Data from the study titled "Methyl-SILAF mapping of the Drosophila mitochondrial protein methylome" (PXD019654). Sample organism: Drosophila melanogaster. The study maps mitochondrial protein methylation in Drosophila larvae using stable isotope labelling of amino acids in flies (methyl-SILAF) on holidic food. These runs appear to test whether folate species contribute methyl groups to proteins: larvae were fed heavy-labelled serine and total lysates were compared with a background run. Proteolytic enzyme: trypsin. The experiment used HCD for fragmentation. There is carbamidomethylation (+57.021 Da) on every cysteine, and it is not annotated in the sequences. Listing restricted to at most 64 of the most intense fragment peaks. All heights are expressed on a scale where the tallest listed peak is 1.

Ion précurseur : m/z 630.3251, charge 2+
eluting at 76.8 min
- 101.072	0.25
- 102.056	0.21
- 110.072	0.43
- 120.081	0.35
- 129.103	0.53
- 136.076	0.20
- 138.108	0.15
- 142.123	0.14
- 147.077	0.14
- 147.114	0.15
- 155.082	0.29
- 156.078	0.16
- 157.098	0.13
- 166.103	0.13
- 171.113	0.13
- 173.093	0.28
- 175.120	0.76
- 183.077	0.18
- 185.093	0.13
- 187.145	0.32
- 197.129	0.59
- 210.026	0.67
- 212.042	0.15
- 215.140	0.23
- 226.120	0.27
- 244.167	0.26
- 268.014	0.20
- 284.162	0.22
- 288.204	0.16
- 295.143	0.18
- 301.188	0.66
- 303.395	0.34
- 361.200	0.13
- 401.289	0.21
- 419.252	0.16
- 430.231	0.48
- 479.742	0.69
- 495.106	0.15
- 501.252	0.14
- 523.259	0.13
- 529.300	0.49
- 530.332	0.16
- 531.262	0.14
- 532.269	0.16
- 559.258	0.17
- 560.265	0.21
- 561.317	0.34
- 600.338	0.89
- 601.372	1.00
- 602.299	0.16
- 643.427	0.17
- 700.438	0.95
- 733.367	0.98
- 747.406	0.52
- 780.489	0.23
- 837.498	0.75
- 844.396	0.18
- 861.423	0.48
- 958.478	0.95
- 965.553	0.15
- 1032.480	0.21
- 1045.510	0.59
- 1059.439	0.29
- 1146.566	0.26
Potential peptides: {"ITSPQGDTVWR": "99%"}
Chemical formula: C55H86N16O18; Calculated monoisotopic mass: 1258.6306 Da; Intensity explained: 33%; Cleavages seen: 8 of 10; From protein: von Willebrand factor A domain-containing protein 8 (c12.2, M9PHH0); Protein positions: 480-490; Taxon: Drosophila melanogaster; Observed mass: 1258.636 Da; Order not shown by the fragments: G6-D7, T8-V9
Peak annotations: 733.367 [y6] | 958.478 [y8] | 175.120 [y1] | 479.742 [y8++] | 1045.510 [y9] | 197.129 [b2-H2O] | 861.423 [y7] | 561.317 [y4] | 187.145 [a2] | 1146.566 [y10] | 101.072 [imm. Q] | 215.140 [b2] | 284.162 [b3-H2O] | 844.396 [y7-NH3] | 523.259 [y9++] | 361.200 [y2]